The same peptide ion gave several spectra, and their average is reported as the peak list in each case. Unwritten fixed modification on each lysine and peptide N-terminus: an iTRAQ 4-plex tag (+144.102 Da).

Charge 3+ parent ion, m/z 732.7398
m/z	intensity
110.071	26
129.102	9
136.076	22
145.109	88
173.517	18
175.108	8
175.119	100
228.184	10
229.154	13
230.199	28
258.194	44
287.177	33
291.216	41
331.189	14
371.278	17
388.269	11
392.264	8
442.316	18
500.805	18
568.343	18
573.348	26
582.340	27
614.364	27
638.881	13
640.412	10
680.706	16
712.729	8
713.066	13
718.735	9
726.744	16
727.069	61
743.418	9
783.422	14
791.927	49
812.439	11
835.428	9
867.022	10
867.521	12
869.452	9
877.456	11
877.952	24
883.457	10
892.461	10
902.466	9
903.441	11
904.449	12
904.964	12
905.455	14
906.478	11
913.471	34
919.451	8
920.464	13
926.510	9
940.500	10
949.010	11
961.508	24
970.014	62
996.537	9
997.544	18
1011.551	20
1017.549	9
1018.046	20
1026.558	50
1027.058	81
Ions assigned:
175.119  y1
573.348  y4
287.177  y4^2
920.464  y7
791.927  y11^2
877.952  y13^2
913.471  y14^2
970.014  y15^2
258.194  b1
371.278  b2
442.316  b3
614.364  b5
500.805  b7^2
582.340  b8^2
638.881  b9^2
812.439  b12^2
1011.551  b15^2
903.441  y7-NH3
783.422  y11-NH3^2
904.964  y14-NH3^2
961.508  y15-NH3^2
230.199  a1
726.744  parent-H2O^3
727.069  parent-NH3^3
136.076  imm. Y
145.109  intact tag
904.449  y7-NH3 M+1
905.455  y14-NH3^2 M+1
Best hit: ILAGDKNYITMDELRR
Match probability: 99%
Modifications: only the fixed ones | Chemical formula: C90[13C]6H162N26[15N]2O28S | Monoisotopic mass: 2195.1976 Da

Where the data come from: The sample is from Plasmodium falciparum. The peptide ions were fragmented by HCD.